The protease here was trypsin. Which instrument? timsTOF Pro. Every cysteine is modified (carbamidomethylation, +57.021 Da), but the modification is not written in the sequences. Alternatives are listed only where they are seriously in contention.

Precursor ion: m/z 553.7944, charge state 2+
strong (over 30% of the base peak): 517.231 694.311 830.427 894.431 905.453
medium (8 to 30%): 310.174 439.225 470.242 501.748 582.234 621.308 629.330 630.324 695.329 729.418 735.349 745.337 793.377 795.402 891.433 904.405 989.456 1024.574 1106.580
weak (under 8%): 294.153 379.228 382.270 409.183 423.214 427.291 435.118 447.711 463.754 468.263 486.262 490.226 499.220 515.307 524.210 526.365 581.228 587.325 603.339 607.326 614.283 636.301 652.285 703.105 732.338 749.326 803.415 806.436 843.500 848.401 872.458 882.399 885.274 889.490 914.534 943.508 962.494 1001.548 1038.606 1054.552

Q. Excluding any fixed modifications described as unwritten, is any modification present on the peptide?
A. Yes, the peptide carries oxidation on M9.

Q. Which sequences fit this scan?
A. VLTVLGDDM[Oxidation]K
Reliability: 99%

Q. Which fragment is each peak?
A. y8 at 894.431, y8-CH4SO at 830.427, y5-CH4SO at 517.231, y6 at 694.311, parent at 1106.580, y7 at 793.377, y8 2+ at 447.711, y2 at 294.153, internal-GDDM[Oxidation] at 435.118, y3 at 409.183, b5 at 526.365, y5 at 581.228, y4 at 524.210

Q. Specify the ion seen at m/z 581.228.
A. Assignment for m/z 581.228: y5, i.e. the last 5 residues (GDDMK), charge 1+.

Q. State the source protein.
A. Eukaryotic translation elongation factor 1 epsilon-1 (AM587_10016845, W2LIA0), residues 187 to 196.

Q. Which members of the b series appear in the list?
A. b5.